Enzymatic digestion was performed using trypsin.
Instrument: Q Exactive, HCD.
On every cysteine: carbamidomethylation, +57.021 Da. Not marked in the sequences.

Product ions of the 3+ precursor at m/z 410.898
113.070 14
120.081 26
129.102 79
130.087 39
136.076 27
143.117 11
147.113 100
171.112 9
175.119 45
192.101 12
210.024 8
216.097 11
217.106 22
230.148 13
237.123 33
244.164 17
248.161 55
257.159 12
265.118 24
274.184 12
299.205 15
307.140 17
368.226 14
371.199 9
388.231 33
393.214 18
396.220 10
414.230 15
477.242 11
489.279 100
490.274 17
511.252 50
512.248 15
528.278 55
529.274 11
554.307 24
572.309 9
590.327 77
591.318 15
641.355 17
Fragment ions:
* 175.119 = y1
* 274.184 = y2
* 388.231 = y3
* 489.279 = y4
* 590.327 = y5
* 299.205 = b3
* 414.230 = b4
* 528.278 = b5
* 641.355 = b6
* 257.159 = y2-NH3
* 371.199 = y3-NH3
* 572.309 = y5-H2O
* 396.220 = b4-H2O
* 511.252 = b5-NH3
* 143.117 = internal-GI-CO
* 171.112 = internal-GI
* 216.097 = internal-TN
Rank 1: KGIDNLTTNVR
Match probability: 0.99
Alternative assignments: none in contention
Mods: none
Molecular formula: C51H91N17O18
Calculated mass: 1229.6728 Da
Backbone bonds with an ion: 8 of 10
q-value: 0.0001
Neutral mass: 1229.672 Da